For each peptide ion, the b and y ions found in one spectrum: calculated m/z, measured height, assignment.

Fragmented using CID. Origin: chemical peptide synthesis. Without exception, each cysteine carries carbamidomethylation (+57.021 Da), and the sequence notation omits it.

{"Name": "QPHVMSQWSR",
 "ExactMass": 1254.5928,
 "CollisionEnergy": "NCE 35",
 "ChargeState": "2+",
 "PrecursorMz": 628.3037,
 "mz_array": [175.119, 226.119, 262.151, 297.147, 332.164, 363.178, 404.692, 447.219, 448.230, 515.748, 541.248, 564.274, 576.289, 593.286, 663.321, 680.318, 794.361, 808.377, 893.430, 994.456, 1030.489, 1081.488, 1127.542],
 "intensity_array": [1, 2, 4, 1, 1, 2, 1, 3, 5, 100, 4, 6, 8, 15, 15, 1, 7, 4, 3, 3, 7, 2, 1],
 "assignment": ["y1", "b2", "y2", "b5++", "y5++", "b3", "b7++", "y7++", "y3", "y8++", "b9++", "y9++", "y4", "b5", "y5", "b6", "y6", "b7", "y7", "b8", "y8", "b9", "y9"]}

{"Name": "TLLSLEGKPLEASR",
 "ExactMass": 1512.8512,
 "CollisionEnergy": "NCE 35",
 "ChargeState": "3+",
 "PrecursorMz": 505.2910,
 "mz_array": [175.119, 215.139, 231.619, 262.151, 288.161, 328.223, 333.188, 336.687, 400.735, 415.255, 421.753, 429.246, 462.231, 470.279, 493.767, 526.821, 528.339, 550.309, 575.315, 591.342, 593.825, 626.861, 650.367, 657.382, 670.377, 672.367, 706.909, 714.403, 800.462, 842.498, 857.484, 939.551, 1052.635, 1181.678],
 "intensity_array": [1, 9, 1, 1, 1, 3, 1, 5, 1, 1, 2, 6, 1, 1, 13, 4, 2, 7, 1, 1, 23, 1, 100, 3, 1, 3, 1, 1, 1, 1, 1, 1, 1, 1],
 "assignment": ["y1", "b2", "y4++", "y2", "y5++", "b3", "y3", "y6++", "y7++", "b4", "b8++", "y8++", "y4", "b9++", "y9++", "b10++", "b5", "y10++", "y5", "b11++", "y11++", "b12++", "y12++", "b6", "b13++", "y6", "y13++", "b7", "y7", "b8", "y8", "b9", "b10", "b11"]}

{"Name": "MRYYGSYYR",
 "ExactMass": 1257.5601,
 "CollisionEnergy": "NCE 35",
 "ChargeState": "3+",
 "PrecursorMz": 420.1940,
 "mz_array": [169.595, 175.119, 226.110, 251.126, 288.149, 294.642, 307.641, 323.153, 336.152, 338.182, 379.668, 404.685, 451.212, 461.200, 486.217, 501.246, 542.732, 564.267, 588.278, 614.276, 645.299, 671.297, 758.329, 921.392, 971.426],
 "intensity_array": [2, 11, 3, 39, 45, 55, 20, 24, 30, 100, 83, 19, 7, 18, 7, 80, 7, 30, 47, 36, 27, 25, 16, 1, 1],
 "assignment": ["y2++", "y1", "b3++", "y3++", "b2", "y4++", "b4++", "y5++", "b5++", "y2", "b6++", "y6++", "b3", "b7++", "y7++", "y3", "b8++", "y8++", "y4", "b4", "y5", "b5", "b6", "b7", "y7"]}

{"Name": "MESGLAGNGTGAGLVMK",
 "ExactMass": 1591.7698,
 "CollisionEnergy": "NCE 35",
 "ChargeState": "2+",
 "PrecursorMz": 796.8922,
 "mz_array": [261.090, 278.153, 348.122, 377.222, 405.144, 417.231, 474.253, 490.306, 518.228, 538.282, 547.327, 589.265, 618.364, 623.335, 646.286, 666.851, 675.386, 731.372, 760.329, 776.433, 833.455, 918.399, 947.498, 975.420, 1004.519, 1046.457, 1075.556, 1103.479, 1188.641, 1216.563, 1245.662, 1315.631, 1332.694, 1446.672, 1461.737],
 "intensity_array": [4, 8, 4, 12, 2, 1, 1, 8, 14, 2, 21, 20, 7, 1, 5, 37, 16, 4, 9, 11, 32, 5, 20, 2, 100, 5, 77, 1, 6, 6, 9, 13, 8, 7, 1],
 "assignment": ["b2", "y2", "b3", "y3", "b4", "y9++", "y10++", "y4", "b5", "y12++", "y5", "b6", "y6", "y14++", "b7", "y15++", "y7", "y16++", "b8", "y8", "y9", "b10", "y10", "b11", "y11", "b12", "y12", "b13", "y13", "b14", "y14", "b15", "y15", "b16", "y16"]}

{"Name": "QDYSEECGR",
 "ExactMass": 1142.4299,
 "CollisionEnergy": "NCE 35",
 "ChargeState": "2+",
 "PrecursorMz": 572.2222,
 "mz_array": [175.119, 232.140, 244.093, 261.110, 325.632, 369.148, 392.171, 407.156, 450.679, 494.188, 508.193, 521.214, 623.231, 650.256, 737.288, 752.273, 900.352, 912.304, 969.325, 1015.379],
 "intensity_array": [2, 18, 12, 1, 1, 6, 64, 14, 23, 4, 1, 100, 3, 49, 66, 6, 38, 1, 1, 4],
 "assignment": ["y1", "y2", "b2", "y4++", "y5++", "y6++", "y3", "b3", "y7++", "b4", "y8++", "y4", "b5", "y5", "y6", "b6", "y7", "b7", "b8", "y8"]}

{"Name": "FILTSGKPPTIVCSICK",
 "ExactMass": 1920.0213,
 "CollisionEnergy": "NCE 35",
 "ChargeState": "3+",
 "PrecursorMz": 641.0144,
 "mz_array": [261.160, 307.143, 334.149, 374.224, 374.244, 383.683, 420.228, 440.225, 471.276, 475.292, 507.260, 521.800, 539.275, 562.324, 578.342, 587.802, 619.345, 627.876, 651.849, 667.290, 680.360, 707.892, 723.876, 747.440, 766.359, 774.400, 807.950, 830.942, 844.493, 879.443, 887.484, 941.545, 980.490, 1042.593, 1077.543, 1155.677, 1174.596, 1254.746],
 "intensity_array": [15, 1, 1, 5, 5, 2, 1, 1, 1, 5, 2, 1, 1, 3, 2, 3, 1, 2, 1, 4, 19, 1, 22, 1, 5, 40, 1, 100, 1, 1, 1, 1, 1, 1, 1, 1, 1, 1],
 "assignment": ["b2", "y2", "y5++", "b7++", "b3", "y6++", "y3", "y7++", "b9++", "b4", "y4", "b10++", "y9++", "b5", "b11++", "y10++", "b6", "b12++", "y11++", "y5", "y12++", "b13++", "y13++", "b7", "y6", "y14++", "b15++", "y15++", "b8", "y7", "y16++", "b9", "y8", "b10", "y9", "b11", "y10", "b12"]}

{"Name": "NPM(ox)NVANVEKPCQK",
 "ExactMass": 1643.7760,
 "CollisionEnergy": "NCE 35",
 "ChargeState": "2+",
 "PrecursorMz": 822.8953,
 "mz_array": [359.138, 435.202, 473.181, 532.255, 557.271, 572.250, 586.808, 643.287, 643.830, 660.350, 685.813, 717.347, 749.842, 765.874, 789.392, 856.398, 888.461, 985.441, 1002.504, 1073.541, 1113.536, 1172.609, 1210.589, 1286.652, 1370.619, 1433.688, 1498.678],
 "intensity_array": [12, 8, 13, 100, 3, 20, 2, 44, 4, 74, 14, 36, 4, 18, 62, 27, 9, 37, 20, 88, 30, 22, 3, 24, 6, 7, 6],
 "assignment": ["b3", "y3", "b4", "y4", "b10++", "b5", "y10++", "b6", "y11++", "y5", "b12++", "y12++", "b13++", "y13++", "y6", "b8", "y7", "b9", "y8", "y9", "b10", "y10", "b11", "y11", "b12", "y12", "b13"]}

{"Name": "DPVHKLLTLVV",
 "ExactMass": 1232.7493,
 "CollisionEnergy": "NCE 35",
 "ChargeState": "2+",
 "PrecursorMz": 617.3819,
 "mz_array": [213.087, 217.155, 289.158, 312.155, 330.239, 393.278, 402.242, 431.286, 449.214, 452.766, 461.808, 509.308, 511.342, 544.370, 558.842, 559.868, 577.309, 657.455, 690.393, 785.549, 803.477, 904.525, 922.608, 1017.609, 1021.677, 1116.678, 1118.730],
 "intensity_array": [2, 4, 1, 3, 1, 1, 1, 3, 3, 6, 5, 27, 3, 1, 100, 39, 2, 1, 4, 5, 11, 6, 9, 8, 1, 1, 1],
 "assignment": ["b2", "y2", "b5++", "b3", "y3", "y7++", "b7++", "y4", "b4", "b8++", "y8++", "b9++", "y9++", "y5", "b10++", "y10++", "b5", "y6", "b6", "y7", "b7", "b8", "y8", "b9", "y9", "b10", "y10"]}

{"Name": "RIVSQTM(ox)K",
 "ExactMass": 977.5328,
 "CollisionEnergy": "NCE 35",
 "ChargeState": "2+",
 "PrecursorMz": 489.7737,
 "mz_array": [147.113, 262.131, 270.192, 294.148, 343.203, 369.261, 395.196, 411.723, 416.721, 456.293, 523.254, 584.352, 610.286, 685.399, 709.355, 822.439, 832.435],
 "intensity_array": [21, 2, 3, 25, 15, 26, 16, 100, 16, 22, 11, 51, 67, 52, 9, 7, 47],
 "assignment": ["y1", "y4++", "b2", "y2", "b6++", "b3", "y3", "y7++", "b7++", "b4", "y4", "b5", "y5", "b6", "y6", "y7", "b7"]}

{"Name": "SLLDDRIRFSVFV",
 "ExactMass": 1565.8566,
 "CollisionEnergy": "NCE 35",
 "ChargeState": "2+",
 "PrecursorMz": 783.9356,
 "mz_array": [265.155, 314.207, 364.223, 407.227, 429.234, 451.255, 485.277, 512.309, 544.261, 569.822, 598.324, 602.328, 627.336, 700.362, 725.396, 740.420, 754.425, 813.446, 867.509, 969.548, 1023.610, 1116.616, 1138.637, 1203.648, 1253.664, 1302.716, 1449.785],
 "intensity_array": [6, 7, 1, 3, 1, 2, 7, 71, 1, 100, 7, 11, 10, 9, 65, 25, 21, 1, 8, 5, 2, 4, 1, 2, 2, 1, 2],
 "assignment": ["y2", "b3", "y3", "b7++", "b4", "y4", "b8++", "y8++", "b5", "y9++", "y5", "b10++", "y10++", "b6", "b12++", "y12++", "y6", "b7", "y7", "b8", "y8", "b9", "y9", "b10", "y10", "b11", "b12"]}

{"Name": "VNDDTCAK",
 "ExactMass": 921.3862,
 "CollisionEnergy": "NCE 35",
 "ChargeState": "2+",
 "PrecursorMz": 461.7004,
 "mz_array": [147.113, 214.119, 329.146, 355.145, 378.181, 444.173, 479.228, 594.255, 705.251, 709.282, 776.288, 823.325],
 "intensity_array": [1, 8, 8, 1, 2, 100, 4, 9, 1, 36, 2, 10],
 "assignment": ["y1", "b2", "b3", "y6++", "y3", "b4", "y4", "y5", "b6", "y6", "b7", "y7"]}

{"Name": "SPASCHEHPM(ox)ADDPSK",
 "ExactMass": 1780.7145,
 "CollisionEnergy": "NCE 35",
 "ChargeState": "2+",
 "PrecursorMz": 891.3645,
 "mz_array": [331.198, 446.225, 507.221, 561.251, 632.289, 640.251, 640.272, 720.288, 726.269, 763.804, 769.293, 799.322, 818.312, 876.377, 906.352, 1013.436, 1142.478, 1150.440, 1221.478, 1279.537, 1336.505, 1451.531, 1526.600],
 "intensity_array": [55, 12, 1, 1, 3, 6, 6, 4, 12, 13, 18, 25, 2, 27, 31, 9, 1, 6, 4, 13, 26, 100, 2],
 "assignment": ["y3", "y4", "y9++", "y5", "y6", "b6", "y11++", "y12++", "b13++", "y13++", "b7", "y14++", "b15++", "y8", "b8", "y9", "y10", "b10", "b11", "y11", "b12", "b13", "y13"]}

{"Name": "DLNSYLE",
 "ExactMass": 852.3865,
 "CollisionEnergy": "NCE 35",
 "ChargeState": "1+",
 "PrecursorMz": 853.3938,
 "mz_array": [261.145, 343.161, 424.208, 430.193, 511.240, 593.257, 625.283, 706.341, 738.367],
 "intensity_array": [1, 3, 2, 4, 3, 43, 6, 100, 2],
 "assignment": ["y2", "b3", "y3", "b4", "y4", "b5", "y5", "b6", "y6"]}